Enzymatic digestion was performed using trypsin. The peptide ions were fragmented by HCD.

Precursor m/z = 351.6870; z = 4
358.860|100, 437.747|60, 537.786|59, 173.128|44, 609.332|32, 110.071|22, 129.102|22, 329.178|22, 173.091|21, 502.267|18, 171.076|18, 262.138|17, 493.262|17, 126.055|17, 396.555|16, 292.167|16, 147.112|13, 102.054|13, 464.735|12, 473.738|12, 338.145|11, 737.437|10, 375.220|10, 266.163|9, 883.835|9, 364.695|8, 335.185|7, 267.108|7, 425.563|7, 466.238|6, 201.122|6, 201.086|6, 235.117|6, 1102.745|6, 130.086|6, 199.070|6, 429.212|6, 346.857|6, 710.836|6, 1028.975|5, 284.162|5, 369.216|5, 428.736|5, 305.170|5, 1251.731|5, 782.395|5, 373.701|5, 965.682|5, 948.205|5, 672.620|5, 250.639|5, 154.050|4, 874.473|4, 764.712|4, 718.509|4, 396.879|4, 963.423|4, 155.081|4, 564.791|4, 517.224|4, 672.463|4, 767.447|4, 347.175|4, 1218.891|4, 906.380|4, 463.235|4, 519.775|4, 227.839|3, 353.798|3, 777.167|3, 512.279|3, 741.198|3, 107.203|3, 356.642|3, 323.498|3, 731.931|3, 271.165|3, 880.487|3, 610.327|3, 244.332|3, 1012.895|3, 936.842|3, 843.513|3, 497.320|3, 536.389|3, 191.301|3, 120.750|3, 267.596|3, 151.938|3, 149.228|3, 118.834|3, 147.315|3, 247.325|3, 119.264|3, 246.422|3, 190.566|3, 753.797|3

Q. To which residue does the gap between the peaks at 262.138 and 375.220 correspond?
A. A residue mass of 113.084, that of leucine or isoleucine (L/I), matches the observed gap of 113.082.

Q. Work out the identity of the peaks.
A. {"147.11": "y1+ +K", "262.14": "y2+ +D", "375.22": "y3+ +I", "512.28": "y4+ +H", "609.33": "y5+ +P", "305.17": "y5++", "369.22": "y6++ +K", "437.75": "y7++ +H", "292.17": "y7+++", "502.27": "y8++ +E", "335.19": "y8+++", "537.79": "y9++ +A", "358.86": "y9+++", "396.56": "y10+++ +I", "425.56": "y11+++ +S", "129.10": "y1-H2O+", "130.09": "y1-NH3+", "428.74": "y7-H2O++", "493.26": "y8-H2O++", "199.07": "b2-H2O+", "102.05": "a1+", "173.09": "AE-CO internal", "173.13": "SI-CO internal", "201.09": "AE internal", "201.12": "SI internal", "235.12": "PH internal", "267.11": "EH internal", "338.15": "AEH internal", "466.24": "AEHK internal", "110.07": "Imm-H"}

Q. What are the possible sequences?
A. ESIAEHKPHIDK
Conf.: secure

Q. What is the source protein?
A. Microtubule-actin cross-linking factor 1, isoforms 6/7 (MACF1, O94854), residues 1955 to 1966.

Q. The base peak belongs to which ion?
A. The ion observed at m/z 358.860 is y9+++. It represents the last 9 residues (AEHKPHIDK), charge 3+.